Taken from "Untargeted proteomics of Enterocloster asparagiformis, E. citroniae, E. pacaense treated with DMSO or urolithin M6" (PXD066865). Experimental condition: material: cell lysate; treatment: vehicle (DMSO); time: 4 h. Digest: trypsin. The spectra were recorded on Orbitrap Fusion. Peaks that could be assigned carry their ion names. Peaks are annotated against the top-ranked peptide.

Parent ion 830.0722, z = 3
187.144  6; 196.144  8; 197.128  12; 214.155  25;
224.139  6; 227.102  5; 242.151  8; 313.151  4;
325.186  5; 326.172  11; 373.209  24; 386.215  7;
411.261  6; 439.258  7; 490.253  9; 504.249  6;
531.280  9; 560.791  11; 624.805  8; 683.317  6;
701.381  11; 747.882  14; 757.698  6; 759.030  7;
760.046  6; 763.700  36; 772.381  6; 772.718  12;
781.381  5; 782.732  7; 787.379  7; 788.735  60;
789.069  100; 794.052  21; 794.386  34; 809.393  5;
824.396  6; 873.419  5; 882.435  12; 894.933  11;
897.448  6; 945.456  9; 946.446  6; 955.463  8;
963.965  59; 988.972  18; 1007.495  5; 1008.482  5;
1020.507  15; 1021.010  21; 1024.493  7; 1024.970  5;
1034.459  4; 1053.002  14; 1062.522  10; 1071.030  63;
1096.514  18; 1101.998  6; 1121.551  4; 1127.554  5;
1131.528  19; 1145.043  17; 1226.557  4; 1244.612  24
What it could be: unknown